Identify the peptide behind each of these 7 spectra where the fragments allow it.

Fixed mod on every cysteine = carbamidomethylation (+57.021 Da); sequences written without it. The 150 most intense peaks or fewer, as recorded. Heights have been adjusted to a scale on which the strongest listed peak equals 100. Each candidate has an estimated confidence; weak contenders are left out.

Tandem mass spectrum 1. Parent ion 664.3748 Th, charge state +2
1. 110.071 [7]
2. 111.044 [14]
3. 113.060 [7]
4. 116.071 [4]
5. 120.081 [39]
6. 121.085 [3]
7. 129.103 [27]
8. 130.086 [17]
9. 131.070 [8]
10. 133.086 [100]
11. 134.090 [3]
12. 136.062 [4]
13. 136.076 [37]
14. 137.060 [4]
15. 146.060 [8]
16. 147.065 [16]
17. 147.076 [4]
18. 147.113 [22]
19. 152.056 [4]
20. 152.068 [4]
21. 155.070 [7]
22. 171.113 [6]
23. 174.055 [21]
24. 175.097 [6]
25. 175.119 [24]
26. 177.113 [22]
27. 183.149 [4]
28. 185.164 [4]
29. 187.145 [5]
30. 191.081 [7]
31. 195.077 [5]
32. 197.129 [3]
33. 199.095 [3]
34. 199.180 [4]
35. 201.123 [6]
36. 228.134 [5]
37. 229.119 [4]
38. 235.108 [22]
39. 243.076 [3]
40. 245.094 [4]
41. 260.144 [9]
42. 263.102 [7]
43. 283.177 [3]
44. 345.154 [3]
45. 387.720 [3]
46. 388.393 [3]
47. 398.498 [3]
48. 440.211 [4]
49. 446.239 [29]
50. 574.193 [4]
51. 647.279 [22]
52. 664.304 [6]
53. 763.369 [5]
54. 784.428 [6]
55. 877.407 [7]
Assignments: -
First choice: none found

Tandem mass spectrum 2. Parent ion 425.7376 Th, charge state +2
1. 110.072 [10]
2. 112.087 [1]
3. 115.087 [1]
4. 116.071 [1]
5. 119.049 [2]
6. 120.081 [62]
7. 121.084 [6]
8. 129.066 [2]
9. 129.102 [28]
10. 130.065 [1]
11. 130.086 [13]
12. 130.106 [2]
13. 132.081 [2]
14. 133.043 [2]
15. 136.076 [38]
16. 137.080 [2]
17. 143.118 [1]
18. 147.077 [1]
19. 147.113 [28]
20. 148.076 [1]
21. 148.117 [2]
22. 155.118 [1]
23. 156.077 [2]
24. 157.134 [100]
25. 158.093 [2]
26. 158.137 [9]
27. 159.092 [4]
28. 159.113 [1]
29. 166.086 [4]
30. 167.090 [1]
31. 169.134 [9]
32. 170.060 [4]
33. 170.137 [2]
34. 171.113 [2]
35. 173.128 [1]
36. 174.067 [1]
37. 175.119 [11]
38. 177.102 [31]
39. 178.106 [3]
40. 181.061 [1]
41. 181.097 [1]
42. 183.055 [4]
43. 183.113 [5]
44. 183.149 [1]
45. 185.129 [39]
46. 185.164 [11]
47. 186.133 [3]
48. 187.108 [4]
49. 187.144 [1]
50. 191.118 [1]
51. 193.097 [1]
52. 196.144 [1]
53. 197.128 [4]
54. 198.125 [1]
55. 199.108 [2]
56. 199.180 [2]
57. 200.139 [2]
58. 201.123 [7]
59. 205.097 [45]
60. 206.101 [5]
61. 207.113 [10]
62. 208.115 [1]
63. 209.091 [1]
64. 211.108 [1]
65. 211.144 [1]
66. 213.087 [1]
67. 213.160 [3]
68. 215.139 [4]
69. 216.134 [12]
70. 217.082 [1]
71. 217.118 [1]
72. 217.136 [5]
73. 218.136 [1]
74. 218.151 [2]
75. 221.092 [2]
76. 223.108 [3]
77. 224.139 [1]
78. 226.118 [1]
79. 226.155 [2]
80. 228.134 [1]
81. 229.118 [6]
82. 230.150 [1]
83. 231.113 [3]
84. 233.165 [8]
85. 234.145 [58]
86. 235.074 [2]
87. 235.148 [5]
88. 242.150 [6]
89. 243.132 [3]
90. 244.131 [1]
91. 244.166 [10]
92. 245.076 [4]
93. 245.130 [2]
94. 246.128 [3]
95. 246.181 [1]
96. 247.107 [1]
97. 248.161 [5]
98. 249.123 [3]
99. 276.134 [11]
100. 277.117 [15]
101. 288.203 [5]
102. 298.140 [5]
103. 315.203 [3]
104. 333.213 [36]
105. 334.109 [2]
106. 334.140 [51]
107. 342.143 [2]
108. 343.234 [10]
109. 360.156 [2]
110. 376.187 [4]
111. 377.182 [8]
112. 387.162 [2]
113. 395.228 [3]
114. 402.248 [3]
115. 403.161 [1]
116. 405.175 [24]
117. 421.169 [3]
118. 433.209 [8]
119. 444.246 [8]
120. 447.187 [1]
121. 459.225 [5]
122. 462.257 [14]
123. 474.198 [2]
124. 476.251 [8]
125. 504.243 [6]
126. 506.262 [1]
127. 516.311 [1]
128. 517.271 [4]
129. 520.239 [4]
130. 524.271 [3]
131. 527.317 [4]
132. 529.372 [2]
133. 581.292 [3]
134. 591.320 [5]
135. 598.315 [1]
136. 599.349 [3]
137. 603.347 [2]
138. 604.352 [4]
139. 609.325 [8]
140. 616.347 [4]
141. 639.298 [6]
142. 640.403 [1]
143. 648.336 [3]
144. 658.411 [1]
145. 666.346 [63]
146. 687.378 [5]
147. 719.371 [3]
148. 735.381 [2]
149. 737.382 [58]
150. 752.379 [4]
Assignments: 120.081 F immonium, 121.084 F immonium 13C, 129.066 int. AG, 129.102 y1-H2O, 130.086 y1-NH3, 130.106 y1-H2O 13C, 147.113 y1, 148.117 y1 13C, 157.134 a2, 158.137 a2 13C, 159.113 int. VS-CO, 177.102 int. GF-CO, 178.106 int. GF-CO 13C, 185.129 b2, 186.133 b2 13C, 187.108 int. VS, 201.123 int. EV-CO, 205.097 int. GF, 206.101 int. GF 13C, 211.108 int. EV-H2O, 216.134 y2-H2O, 217.118 y2-NH3, 224.139 b3-H2O, 229.118 int. EV, 234.145 y2, 235.148 y2 13C, 242.150 b3, 249.123 int. FE-CO, 276.134 int. AGF, 277.117 int. FE, 315.203 y3-H2O, 333.213 y3, 334.140 int. GFE, 376.187 int. FEV, 405.175 int. AGFE, 433.209 int. GFEV, 444.246 y4-H2O, 462.257 y4, 591.320 y5-H2O, 609.325 y5, 648.336 y6-H2O, 666.346 y6, 719.371 y7-H2O, 737.382 y7
First choice: LAGFEVSK
Posterior probability: 99%

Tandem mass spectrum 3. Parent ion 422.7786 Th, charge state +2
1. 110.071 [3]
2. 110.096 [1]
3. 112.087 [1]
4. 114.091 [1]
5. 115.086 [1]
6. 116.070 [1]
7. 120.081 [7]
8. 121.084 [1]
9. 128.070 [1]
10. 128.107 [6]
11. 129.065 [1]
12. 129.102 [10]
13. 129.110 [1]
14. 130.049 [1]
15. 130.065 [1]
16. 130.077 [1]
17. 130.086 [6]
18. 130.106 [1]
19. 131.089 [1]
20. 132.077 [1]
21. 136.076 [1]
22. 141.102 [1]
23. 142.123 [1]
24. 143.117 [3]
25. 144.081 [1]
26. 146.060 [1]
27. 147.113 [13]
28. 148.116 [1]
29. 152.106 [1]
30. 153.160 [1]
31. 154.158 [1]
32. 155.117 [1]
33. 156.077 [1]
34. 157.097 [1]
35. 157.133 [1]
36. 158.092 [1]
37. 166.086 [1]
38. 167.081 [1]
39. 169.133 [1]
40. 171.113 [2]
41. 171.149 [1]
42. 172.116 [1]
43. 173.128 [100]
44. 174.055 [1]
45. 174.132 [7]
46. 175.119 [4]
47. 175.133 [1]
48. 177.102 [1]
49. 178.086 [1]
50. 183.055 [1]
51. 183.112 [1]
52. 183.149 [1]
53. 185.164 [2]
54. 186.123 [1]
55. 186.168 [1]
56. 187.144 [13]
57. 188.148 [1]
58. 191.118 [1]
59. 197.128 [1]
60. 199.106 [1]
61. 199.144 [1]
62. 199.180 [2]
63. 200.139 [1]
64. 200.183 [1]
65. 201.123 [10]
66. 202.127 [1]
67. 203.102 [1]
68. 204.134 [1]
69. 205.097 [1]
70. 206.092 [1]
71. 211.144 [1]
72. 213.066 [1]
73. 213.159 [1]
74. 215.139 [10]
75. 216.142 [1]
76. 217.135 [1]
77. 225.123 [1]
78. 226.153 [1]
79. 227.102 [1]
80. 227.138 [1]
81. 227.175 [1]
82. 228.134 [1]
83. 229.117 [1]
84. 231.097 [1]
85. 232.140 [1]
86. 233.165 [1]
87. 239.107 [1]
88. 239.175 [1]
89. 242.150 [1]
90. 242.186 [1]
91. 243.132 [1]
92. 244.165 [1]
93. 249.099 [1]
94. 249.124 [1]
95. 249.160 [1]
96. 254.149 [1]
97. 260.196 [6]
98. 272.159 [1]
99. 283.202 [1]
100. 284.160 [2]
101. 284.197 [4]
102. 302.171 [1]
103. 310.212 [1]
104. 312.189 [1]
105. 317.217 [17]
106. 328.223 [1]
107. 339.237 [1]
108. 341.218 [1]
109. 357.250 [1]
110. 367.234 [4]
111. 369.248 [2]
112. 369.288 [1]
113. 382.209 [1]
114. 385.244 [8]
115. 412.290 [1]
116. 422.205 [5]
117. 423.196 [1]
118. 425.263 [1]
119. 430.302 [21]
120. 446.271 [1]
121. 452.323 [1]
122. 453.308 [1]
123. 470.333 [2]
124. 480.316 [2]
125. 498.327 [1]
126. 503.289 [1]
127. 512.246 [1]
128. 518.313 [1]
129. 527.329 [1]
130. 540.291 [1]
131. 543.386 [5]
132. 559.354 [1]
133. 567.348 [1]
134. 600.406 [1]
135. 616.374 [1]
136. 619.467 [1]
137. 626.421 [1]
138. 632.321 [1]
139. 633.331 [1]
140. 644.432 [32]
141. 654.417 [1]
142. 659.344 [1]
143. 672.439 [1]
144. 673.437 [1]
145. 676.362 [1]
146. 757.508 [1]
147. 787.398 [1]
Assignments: 129.102 y1-H2O, 130.086 y1-NH3, 131.089 y1-NH3 13C, 143.117 int. LG-CO, 147.113 y1, 148.116 y1 13C, 171.113 int. LG, 172.116 int. LG 13C, 173.128 a2, 174.132 a2 13C, 175.133 a2 13C2, 183.112 b2-H2O, 187.144 int. IT-CO, 188.148 int. IT-CO 13C, 197.128 int. IT-H2O, 199.180 int. IL-CO, 200.183 int. IL-CO 13C, 201.123 b2, 202.127 b2 13C, 215.139 int. IT, 216.142 int. IT 13C, 227.175 int. IL, 242.186 y2-H2O, 260.196 y2, 284.160 b3-H2O, 284.197 int. ILG, 302.171 b3, 310.212 int. ITI-H2O, 317.217 y3, 328.223 int. ITI, 385.244 int. TILG, 412.290 y4-H2O, 430.302 y4, 543.386 y5, 567.348 b6-H2O, 626.421 y6-H2O, 644.432 y6
First choice: SITILGLK
Posterior probability: 95%

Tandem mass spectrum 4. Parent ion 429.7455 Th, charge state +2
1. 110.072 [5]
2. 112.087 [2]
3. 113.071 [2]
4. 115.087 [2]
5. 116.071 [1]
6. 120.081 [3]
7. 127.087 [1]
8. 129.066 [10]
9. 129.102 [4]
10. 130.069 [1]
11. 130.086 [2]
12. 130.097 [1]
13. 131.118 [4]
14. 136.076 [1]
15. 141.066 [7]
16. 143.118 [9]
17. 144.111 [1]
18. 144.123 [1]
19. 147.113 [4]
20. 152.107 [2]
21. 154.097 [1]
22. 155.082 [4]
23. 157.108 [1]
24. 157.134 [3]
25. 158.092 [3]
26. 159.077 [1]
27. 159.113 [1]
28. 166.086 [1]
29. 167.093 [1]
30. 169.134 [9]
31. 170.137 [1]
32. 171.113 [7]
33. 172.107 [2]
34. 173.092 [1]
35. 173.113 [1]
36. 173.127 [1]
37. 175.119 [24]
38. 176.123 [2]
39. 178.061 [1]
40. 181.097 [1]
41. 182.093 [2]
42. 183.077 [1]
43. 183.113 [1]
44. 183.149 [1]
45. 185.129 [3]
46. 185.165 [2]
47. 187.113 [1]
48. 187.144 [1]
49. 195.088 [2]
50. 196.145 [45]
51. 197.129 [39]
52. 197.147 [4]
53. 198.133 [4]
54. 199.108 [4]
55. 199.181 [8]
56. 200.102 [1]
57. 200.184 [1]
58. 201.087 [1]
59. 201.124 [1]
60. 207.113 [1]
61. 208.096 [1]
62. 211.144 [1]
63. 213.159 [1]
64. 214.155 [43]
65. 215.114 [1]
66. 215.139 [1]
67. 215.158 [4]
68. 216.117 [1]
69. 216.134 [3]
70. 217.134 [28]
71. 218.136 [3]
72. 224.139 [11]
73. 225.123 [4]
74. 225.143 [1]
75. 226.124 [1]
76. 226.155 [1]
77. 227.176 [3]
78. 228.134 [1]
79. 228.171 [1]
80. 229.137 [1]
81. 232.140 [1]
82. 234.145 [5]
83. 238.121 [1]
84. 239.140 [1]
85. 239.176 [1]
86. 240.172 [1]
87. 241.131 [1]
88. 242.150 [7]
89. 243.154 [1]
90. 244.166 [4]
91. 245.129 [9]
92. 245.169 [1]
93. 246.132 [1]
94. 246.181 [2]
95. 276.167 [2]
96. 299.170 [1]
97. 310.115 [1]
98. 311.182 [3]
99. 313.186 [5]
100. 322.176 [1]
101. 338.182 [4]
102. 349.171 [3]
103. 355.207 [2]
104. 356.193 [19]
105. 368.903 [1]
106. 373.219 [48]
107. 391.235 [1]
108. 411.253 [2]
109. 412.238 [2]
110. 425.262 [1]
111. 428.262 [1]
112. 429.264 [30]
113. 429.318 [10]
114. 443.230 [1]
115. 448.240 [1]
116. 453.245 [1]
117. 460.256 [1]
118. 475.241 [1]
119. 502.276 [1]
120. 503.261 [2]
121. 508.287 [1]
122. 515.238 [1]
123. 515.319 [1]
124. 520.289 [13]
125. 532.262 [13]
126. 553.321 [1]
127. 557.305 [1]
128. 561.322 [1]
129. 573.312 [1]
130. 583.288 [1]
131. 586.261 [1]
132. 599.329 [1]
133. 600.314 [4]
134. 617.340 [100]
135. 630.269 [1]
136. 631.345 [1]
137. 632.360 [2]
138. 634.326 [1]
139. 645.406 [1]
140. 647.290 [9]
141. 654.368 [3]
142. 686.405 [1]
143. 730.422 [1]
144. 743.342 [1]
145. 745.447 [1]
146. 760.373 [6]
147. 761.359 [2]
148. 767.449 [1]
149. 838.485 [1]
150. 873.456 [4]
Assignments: 112.087 R-NH3 immonium, 120.081 F immonium, 157.108 y1-H2O, 158.092 y1-NH3, 171.113 int. PT-CO, 175.119 y1, 176.123 y1 13C, 181.097 int. PT-H2O, 183.149 int. LP-CO, 199.108 int. PT, 211.144 int. LP, 214.155 a2, 215.158 a2 13C, 217.134 int. PF-CO, 218.136 int. PF-CO 13C, 224.139 b2-H2O, 225.123 b2-NH3, 225.143 b2-H2O 13C, 226.124 b2-NH3 13C, 242.150 b2, 243.154 b2 13C, 245.129 int. PF, 246.132 int. PF 13C, 276.167 y2, 322.176 b3-NH3, 355.207 y3-H2O, 356.193 y3-NH3, 373.219 y3, 443.230 int. PFPT, 502.276 y4-H2O, 503.261 y4-NH3, 520.289 y4, 599.329 y5-H2O, 600.314 y5-NH3, 617.340 y5, 730.422 y6
First choice: QLPFPTR
Posterior probability: 90%

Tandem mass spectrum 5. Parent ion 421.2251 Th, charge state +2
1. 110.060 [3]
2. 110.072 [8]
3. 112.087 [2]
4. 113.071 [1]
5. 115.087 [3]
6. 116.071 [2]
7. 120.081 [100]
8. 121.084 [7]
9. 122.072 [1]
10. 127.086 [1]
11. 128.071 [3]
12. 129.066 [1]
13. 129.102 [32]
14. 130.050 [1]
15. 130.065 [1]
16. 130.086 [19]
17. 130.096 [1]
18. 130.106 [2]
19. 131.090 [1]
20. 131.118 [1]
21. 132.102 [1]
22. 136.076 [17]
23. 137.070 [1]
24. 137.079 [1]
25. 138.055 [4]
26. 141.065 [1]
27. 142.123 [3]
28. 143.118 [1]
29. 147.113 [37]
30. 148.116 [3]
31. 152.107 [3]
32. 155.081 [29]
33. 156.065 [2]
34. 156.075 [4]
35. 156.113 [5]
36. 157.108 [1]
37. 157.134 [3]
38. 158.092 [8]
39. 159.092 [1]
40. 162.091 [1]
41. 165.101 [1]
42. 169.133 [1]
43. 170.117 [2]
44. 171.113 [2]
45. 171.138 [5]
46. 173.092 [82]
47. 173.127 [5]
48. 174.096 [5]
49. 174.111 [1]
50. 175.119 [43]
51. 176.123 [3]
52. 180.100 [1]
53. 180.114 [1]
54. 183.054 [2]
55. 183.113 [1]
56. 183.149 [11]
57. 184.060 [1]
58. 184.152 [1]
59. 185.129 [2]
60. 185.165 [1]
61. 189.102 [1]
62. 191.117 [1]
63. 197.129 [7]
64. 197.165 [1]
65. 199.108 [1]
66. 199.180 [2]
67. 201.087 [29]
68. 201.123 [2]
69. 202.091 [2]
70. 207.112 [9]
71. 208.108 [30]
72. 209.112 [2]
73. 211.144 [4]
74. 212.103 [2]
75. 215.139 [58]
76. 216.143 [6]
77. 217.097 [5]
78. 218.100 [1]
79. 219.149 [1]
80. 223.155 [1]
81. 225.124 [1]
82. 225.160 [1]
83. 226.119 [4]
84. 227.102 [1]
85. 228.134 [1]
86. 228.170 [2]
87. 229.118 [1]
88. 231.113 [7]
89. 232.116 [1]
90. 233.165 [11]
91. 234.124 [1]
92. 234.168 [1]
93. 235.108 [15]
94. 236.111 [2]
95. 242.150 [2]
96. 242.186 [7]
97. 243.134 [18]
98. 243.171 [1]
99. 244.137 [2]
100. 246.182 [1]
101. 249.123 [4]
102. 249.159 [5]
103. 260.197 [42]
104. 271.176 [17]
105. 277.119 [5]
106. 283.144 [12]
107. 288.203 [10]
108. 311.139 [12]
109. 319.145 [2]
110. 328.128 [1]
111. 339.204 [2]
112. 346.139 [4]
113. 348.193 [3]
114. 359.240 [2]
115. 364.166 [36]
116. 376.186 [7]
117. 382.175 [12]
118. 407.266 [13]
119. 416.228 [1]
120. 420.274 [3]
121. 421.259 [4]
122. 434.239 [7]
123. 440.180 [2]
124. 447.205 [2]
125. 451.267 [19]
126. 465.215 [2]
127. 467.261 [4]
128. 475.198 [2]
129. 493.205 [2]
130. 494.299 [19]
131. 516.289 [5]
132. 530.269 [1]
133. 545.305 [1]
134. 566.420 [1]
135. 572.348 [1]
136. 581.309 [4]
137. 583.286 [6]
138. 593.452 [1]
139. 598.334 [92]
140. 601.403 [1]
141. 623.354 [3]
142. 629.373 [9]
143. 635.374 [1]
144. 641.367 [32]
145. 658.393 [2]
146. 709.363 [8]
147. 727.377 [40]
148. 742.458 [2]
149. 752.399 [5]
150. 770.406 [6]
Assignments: 120.081 F immonium, 121.084 F immonium 13C, 129.102 y1-H2O, 130.086 y1-NH3, 131.090 y1-NH3 13C, 147.113 y1, 148.116 y1 13C, 173.092 a2, 174.096 a2 13C, 201.087 b2, 202.091 b2 13C, 242.186 y2-H2O, 243.171 y2-NH3, 260.197 y2, 348.193 int. SFL, 364.166 int. FSF-H2O, 382.175 int. FSF, 407.266 y3, 494.299 y4, 623.354 y5-H2O, 641.367 y5, 752.399 y6-H2O, 770.406 y6
First choice: AEFSFLK
Posterior probability: 98%

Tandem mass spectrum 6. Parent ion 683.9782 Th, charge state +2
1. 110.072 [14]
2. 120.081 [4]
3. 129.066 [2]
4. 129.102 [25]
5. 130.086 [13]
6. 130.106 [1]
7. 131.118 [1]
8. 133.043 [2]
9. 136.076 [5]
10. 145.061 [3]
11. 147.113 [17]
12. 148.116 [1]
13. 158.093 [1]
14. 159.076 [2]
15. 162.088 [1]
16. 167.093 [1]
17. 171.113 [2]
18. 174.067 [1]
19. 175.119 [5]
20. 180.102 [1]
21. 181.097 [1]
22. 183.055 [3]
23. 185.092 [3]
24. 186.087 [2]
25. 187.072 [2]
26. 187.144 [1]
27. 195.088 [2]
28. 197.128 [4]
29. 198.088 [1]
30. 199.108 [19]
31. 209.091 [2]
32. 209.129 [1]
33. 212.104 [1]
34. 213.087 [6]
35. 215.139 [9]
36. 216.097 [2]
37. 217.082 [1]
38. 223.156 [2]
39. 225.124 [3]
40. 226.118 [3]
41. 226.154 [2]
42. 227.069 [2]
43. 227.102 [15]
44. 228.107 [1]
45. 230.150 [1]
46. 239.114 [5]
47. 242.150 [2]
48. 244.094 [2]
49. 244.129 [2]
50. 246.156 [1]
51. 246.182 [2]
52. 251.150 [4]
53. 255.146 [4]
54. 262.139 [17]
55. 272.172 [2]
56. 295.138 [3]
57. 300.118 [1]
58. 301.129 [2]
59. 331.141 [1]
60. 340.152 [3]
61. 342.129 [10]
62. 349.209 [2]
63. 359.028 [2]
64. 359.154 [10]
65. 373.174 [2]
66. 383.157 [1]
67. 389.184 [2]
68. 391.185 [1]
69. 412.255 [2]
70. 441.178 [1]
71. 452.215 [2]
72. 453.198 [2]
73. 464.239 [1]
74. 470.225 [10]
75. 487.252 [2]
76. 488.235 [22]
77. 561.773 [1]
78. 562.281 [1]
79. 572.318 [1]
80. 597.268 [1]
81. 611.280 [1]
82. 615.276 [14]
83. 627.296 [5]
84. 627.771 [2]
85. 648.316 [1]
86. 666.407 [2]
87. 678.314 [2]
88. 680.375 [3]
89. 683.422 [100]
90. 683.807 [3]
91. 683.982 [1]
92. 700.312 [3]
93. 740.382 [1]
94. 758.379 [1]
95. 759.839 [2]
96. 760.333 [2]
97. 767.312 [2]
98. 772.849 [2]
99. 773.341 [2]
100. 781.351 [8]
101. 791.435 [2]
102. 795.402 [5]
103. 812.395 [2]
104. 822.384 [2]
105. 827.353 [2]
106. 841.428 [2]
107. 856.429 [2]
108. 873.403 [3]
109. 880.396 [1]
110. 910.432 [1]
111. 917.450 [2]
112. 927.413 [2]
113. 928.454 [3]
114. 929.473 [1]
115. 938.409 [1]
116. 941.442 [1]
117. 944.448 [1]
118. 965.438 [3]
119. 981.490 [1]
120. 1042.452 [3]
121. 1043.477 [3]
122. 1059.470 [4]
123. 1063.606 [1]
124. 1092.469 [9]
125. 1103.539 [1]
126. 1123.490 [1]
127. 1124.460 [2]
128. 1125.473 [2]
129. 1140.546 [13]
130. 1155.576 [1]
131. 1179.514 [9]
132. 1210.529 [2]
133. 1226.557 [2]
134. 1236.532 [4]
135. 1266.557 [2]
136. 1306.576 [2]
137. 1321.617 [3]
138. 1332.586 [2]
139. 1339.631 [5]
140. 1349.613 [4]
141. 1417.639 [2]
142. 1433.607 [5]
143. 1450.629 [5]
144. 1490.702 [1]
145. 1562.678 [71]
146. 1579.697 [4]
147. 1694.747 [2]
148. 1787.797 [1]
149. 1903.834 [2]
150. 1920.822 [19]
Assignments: -
First choice: no confident match

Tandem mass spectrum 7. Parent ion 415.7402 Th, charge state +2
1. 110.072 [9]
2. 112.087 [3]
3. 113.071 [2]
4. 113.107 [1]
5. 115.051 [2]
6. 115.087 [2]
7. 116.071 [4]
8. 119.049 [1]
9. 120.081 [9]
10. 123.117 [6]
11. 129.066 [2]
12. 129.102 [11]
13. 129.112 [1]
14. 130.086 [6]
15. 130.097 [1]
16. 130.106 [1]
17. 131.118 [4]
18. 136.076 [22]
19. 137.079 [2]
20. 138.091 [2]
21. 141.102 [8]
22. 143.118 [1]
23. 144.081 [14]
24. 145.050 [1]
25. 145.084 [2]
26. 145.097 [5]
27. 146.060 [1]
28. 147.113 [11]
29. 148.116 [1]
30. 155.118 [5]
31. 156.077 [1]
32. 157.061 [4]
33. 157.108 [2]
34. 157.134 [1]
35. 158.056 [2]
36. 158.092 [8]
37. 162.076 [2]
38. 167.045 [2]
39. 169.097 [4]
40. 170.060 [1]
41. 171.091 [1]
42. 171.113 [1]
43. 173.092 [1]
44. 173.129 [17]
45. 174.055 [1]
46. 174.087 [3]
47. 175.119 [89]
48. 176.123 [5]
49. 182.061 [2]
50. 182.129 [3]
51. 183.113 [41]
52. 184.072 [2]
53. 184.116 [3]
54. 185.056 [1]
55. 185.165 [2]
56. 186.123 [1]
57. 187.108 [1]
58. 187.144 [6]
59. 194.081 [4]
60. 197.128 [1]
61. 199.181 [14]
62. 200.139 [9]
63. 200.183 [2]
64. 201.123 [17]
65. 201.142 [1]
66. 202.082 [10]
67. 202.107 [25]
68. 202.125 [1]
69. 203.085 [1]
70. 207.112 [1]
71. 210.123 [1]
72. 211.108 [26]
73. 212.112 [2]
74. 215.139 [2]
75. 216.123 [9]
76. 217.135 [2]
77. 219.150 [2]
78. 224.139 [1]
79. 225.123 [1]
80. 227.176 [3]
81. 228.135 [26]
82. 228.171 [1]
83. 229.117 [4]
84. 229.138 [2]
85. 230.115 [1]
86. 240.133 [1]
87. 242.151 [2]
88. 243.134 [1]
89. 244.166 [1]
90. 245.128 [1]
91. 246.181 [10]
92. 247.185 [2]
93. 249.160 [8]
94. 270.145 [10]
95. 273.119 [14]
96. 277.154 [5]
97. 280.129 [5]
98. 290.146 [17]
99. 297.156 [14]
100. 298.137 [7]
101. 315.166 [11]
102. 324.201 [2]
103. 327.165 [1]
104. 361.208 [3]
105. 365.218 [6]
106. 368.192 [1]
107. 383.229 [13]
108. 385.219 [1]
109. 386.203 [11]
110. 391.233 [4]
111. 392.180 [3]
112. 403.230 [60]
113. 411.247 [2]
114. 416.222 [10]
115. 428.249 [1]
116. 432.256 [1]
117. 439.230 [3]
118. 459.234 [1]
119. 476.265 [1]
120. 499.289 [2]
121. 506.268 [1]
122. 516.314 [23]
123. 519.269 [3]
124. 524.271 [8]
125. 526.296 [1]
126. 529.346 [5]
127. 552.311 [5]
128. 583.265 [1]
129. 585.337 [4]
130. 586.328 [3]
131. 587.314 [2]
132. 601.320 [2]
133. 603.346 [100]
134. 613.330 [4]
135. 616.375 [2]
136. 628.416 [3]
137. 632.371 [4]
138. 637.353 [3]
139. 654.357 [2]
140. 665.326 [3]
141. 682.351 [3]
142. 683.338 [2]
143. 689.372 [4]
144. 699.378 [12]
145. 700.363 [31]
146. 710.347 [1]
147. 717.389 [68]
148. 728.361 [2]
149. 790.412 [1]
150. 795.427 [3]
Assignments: 112.087 R-NH3 immonium, 129.112 R immonium, 157.108 y1-H2O, 158.092 y1-NH3, 173.129 int. SL-CO, 174.087 int. NS-CO, 175.119 y1, 176.123 y1 13C, 183.113 int. SL-H2O, 184.072 int. NS-H2O, 184.116 int. SL-H2O 13C, 199.181 int. LL-CO, 200.139 a2, 200.183 int. LL-CO 13C, 201.123 int. SL, 201.142 a2 13C, 202.082 int. NS, 203.085 int. NS 13C, 210.123 b2-H2O, 211.108 b2-NH3, 212.112 b2-NH3 13C, 227.176 int. LL, 228.135 b2, 229.117 int. LD, 229.138 b2 13C, 273.119 y2-NH3, 290.146 y2, 297.156 b3-H2O, 298.137 b3-NH3, 315.166 b3, 385.219 y3-H2O, 386.203 y3-NH3, 403.230 y3, 428.249 b4, 499.289 y4-NH3, 516.314 y4, 585.337 y5-H2O, 603.346 y5, 699.378 y6-H2O, 700.363 y6-NH3, 717.389 y6
First choice: LNSLLDR
Posterior probability: 95%

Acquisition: The study's record names Spodoptera frugiperda and Trichoplusia ni. Proteolysis was carried out with trypsin. Multiply charged fragments may be listed at their singly charged m/z, since the data were charge-deconvoluted.